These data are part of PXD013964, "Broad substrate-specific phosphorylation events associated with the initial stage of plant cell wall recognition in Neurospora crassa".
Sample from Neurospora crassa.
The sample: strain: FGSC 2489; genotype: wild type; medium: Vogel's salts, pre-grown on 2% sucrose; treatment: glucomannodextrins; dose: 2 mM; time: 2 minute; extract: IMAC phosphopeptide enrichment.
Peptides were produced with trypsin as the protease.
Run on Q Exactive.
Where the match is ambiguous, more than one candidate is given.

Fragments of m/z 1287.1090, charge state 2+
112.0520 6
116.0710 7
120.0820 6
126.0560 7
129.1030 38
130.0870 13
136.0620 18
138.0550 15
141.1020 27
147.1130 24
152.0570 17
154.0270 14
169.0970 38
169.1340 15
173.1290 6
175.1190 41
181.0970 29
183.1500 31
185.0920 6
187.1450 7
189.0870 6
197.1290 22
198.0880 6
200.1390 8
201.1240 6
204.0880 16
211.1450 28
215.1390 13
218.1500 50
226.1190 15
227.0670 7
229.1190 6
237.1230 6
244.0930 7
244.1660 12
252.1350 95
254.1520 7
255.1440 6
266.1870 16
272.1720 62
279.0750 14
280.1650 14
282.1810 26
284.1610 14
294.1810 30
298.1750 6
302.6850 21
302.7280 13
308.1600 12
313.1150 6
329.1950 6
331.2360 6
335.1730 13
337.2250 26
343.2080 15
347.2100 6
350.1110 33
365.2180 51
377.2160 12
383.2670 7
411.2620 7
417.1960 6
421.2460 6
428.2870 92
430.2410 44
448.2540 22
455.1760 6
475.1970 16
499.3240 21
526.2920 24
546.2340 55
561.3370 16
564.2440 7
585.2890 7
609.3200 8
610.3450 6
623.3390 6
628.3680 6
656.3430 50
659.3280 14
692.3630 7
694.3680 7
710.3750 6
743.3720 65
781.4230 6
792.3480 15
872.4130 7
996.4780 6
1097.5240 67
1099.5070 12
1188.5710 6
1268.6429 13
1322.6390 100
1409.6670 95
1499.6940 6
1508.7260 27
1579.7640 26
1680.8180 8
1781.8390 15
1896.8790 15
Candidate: APT(ph)ITIDTTAVSPQPQESPESAPR [98%]
Mods: phosphorylation on T3
Elemental formula: C106H174N29O43P
Calculated mass: 2572.2058 Da
Intensity explained: 53%
Cleavages seen: 18 of 23
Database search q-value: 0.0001
Precursor neutral mass: 2572.203 Da
Residues the ladder does not order: A1-P2, I4-T5, P13-Q14, P15-Q16, P19-E20
Interpreted peaks: 175.1190 -> y1, 272.1720 -> y2, 343.2080 -> y3, 430.2410 -> y4, 656.3430 -> y6, 743.3720 -> y7, 872.4130 -> y8, 1097.5240 -> y10, 1322.6390 -> y12, 1409.6670 -> y13, 1508.7260 -> y14, 1579.7640 -> y15, 1680.8180 -> y16, 1896.8790 -> y18, 169.0970 -> b2, 350.1110 -> b3, 564.2440 -> b5, 792.3480 -> b7, 255.1440 -> y2-NH3, 996.4780 -> y19-H2O(2+), 252.1350 -> b3-H3PO4, 365.2180 -> b4-H3PO4, 546.2340 -> b5-H2O, 694.3680 -> b7-H3PO4, 141.1020 -> a2, 185.0920 -> int SP, 187.1450 -> int IT-CO, 197.1290 -> int IT-H2O, 201.1240 -> int ID-CO, 215.1390 -> int IT, 226.1190 -> int PQ, 229.1190 -> int ID, 279.0750 -> int PT(ph), 284.1610 -> int VSP